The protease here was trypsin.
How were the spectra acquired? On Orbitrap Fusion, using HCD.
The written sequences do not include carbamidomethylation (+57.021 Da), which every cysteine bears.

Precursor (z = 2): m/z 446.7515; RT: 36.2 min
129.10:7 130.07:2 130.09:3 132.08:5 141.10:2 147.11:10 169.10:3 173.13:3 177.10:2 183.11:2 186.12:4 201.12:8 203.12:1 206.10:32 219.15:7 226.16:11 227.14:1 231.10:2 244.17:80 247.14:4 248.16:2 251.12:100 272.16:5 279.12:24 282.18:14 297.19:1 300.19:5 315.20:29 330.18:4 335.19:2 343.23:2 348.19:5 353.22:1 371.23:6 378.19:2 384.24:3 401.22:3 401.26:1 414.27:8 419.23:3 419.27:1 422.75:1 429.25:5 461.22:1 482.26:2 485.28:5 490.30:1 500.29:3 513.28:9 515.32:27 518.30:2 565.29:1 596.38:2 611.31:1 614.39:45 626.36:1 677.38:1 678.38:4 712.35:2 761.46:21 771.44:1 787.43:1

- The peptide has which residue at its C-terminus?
  Lysine [K].

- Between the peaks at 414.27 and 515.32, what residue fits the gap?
  Gap 101.05: threonine (T), residue mass 101.05.

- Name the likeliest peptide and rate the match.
  MFVTVAPK
Match probability: 0.99

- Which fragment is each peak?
  147.11 -> y_1, 244.17 -> y_2, 315.20 -> y_3, 414.27 -> y_4, 515.32 -> y_5, 614.39 -> y_6, 761.46 -> y_7, 279.12 -> b_2, 378.19 -> b_3, 129.10 -> y_1-H2O, 130.09 -> y_1-NH3, 226.16 -> y_2-H2O, 227.14 -> y_2-NH3, 297.19 -> y_3-H2O, 596.38 -> y_6-H2O, 461.22 -> b_4-H2O, 251.12 -> a_2, 141.10 -> internal AP-CO, 169.10 -> internal AP, 173.13 -> internal VT-CO, 183.11 -> internal VT-H2O, 201.12 -> internal VT, 219.15 -> internal FV-CO, 247.14 -> internal FV, 272.16 -> internal TVA, 282.18 -> internal VTV-H2O, 300.19 -> internal VTV, 330.18 -> internal FVT-H2O, 348.19 -> internal FVT, 371.23 -> internal VTVA
Another precursor seems to contribute: RINELTEFSTK (3+), giving 248.16 -> y_2, 335.19 -> y_3, 384.24 -> b_3, 482.26 -> y_4, 513.28 -> b_4, 611.31 -> y_5, 626.36 -> b_5, 712.35 -> y_6